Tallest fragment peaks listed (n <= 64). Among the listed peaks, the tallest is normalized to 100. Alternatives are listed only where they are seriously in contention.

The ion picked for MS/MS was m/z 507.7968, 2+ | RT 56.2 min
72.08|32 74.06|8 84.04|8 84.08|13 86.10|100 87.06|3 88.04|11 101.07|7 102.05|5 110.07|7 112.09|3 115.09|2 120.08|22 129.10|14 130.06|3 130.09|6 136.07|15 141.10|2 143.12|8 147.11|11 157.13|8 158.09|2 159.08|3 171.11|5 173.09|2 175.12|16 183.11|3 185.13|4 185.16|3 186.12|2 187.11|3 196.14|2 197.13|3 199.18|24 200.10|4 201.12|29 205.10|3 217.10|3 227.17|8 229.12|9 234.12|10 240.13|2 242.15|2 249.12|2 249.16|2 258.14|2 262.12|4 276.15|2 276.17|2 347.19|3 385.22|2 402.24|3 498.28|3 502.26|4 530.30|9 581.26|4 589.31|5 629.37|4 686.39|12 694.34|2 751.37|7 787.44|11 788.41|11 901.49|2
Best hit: LLAQLEAEK
Chance of being right: 0.99
Modifications: none | Chemical formula: C45H79N11O15 | Calculated mass: 1013.5757 Da | Bond coverage: 6 of 8 | Source protein: TATA element modulatory factor 1 (TMF1, A0A671V7W7) | Residues: 913-921 | Protein's organism: Sparus aurata | Measured neutral mass: 1013.579 Da | Residues the ladder does not order: A3-Q4, L5-E6
Fragment matches:
72.08|32(unassigned) 74.06|8(unassigned) 84.04|8(immonium E-H2O) 84.08|13(immonium K-NH3) 86.10|100(immonium L/I) 87.06|3(unassigned) 88.04|11(unassigned) 101.07|7(immonium Q) 102.05|5(immonium E) 110.07|7(unassigned) 112.09|3(unassigned) 115.09|2(unassigned) 120.08|22(unassigned) 129.10|14(y1-H2O) 130.06|3(unassigned) 130.09|6(y1-NH3) 136.07|15(unassigned) 141.10|2(unassigned) 143.12|8(unassigned) 147.11|11(y1) 157.13|8(unassigned) 158.09|2(unassigned) 159.08|3(unassigned) 171.11|5(unassigned) 173.09|2(unassigned) 175.12|16(unassigned) 183.11|3(unassigned) 185.13|4(unassigned) 185.16|3(unassigned) 186.12|2(unassigned) 187.11|3(unassigned) 196.14|2(unassigned) 197.13|3(unassigned) 199.18|24(a2) 200.10|4(unassigned) 201.12|29(unassigned) 205.10|3(unassigned) 217.10|3(unassigned) 227.17|8(b2) 229.12|9(unassigned) 234.12|10(unassigned) 240.13|2(unassigned) 242.15|2(unassigned) 249.12|2(unassigned) 249.16|2(unassigned) 258.14|2(y2-H2O) 262.12|4(unassigned) 276.15|2(y2) 276.17|2(unassigned) 347.19|3(y3) 385.22|2(unassigned) 402.24|3(unassigned) 498.28|3(unassigned) 502.26|4(unassigned) 530.30|9(unassigned) 581.26|4(unassigned) 589.31|5(y5) 629.37|4(unassigned) 686.39|12(unassigned) 694.34|2(unassigned) 751.37|7(unassigned) 787.44|11(unassigned) 788.41|11(y7) 901.49|2(y8)

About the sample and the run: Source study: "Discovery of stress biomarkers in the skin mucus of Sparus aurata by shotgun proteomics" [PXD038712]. In terms of species, the sample is from Sparus aurata. Sample conditions: material: skin mucus; treatment: hypoxia. The peptides come from proteins digested with trypsin. These spectra were measured on Q Exactive.